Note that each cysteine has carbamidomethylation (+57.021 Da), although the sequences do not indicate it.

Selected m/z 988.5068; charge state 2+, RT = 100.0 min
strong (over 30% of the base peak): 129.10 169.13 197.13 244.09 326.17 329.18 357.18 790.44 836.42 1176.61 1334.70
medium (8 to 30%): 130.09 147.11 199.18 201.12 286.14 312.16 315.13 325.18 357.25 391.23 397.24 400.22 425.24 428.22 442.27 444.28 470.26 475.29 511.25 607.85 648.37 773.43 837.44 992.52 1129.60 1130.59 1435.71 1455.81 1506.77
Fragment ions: 147.11 = y1+ +K; 357.25 = y3+ +PI; 444.28 = y4+ +S; 648.37 = y6+ +GF; 836.42 = y8+ +GM; 992.52 = y10+ +GV; 1176.61 = y12+ +PS; 1334.70 = y14+ +GT; 1435.71 = y15+ +T; 1506.77 = y16+ +A; 244.09 = b3+ +AGD; 357.18 = b4+ +I; 470.26 = b5+ +I; 129.10 = y1-H2O+; 130.09 = y1-NH3+; 329.18 = a4+; 442.27 = a5+; 286.14 = internal GDI
Top hit: AGDIIATGTPSGVGMGFSPIK
Probability correct: 0.99
PTMs: none
Monoisotopic mass: 1975.0085 Da
Explained intensity: 57%
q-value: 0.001

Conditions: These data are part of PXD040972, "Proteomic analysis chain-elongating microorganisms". A chain-elongating enrichment culture dominated by Clostridium kluyveri was grown in batch bioreactors with ethanol as the only substrate (or with added acetate or butyrate) to test whether the catabolic stoichiometry shifts, for example to direct ethanol-to-hexanoate conversion. Whole-cell shotgun proteomics compared biomass from the inoculum with samples taken at the start of later metabolic phases of the ethanol-only batch, each injected in technical replicate. Experimental condition: organism: Clostridium kluyveri-dominated enrichment culture; material: cell pellet; medium: mineral medium. Cleaved with trypsin. Mass spectrometer: Q Exactive. Fragmentation method: HCD.